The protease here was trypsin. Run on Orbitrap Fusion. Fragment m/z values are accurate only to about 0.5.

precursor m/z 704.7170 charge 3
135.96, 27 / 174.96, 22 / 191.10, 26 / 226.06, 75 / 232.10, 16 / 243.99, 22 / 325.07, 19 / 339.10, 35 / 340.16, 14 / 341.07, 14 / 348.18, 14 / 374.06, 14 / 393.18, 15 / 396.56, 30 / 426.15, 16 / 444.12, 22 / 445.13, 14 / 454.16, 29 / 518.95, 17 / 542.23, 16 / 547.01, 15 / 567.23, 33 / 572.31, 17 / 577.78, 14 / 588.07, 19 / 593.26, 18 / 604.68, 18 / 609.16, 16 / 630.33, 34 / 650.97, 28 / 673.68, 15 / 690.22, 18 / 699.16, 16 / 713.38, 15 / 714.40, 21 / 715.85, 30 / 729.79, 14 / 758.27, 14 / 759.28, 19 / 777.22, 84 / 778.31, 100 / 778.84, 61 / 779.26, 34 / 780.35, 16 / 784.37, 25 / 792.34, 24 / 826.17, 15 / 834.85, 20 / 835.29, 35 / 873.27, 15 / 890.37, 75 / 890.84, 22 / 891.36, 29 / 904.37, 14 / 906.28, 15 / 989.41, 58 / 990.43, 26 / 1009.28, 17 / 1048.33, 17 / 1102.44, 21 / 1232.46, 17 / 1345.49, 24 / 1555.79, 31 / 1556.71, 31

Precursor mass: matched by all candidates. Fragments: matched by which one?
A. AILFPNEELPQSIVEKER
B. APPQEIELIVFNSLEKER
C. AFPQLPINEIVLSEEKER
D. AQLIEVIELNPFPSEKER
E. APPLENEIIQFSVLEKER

The answer is C. A count of matched b and y ions gives 4 for A, 1 for B, 13 for C, 10 for D and 1 for E.

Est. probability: 99%
Peak identities:
174.96 → y1
690.22 → y5
777.22 → y6
890.37 → y7
989.41 → y8
1102.44 → y9
1345.49 → y11
673.68 → y11^2
729.79 → y12^2
1555.79 → y13
778.31 → y13^2
835.29 → y14^2
444.12 → b4
759.28 → y6-18
873.27 → y7-17
426.15 → b4-18
990.43 → y8 13C
1556.71 → y13 13C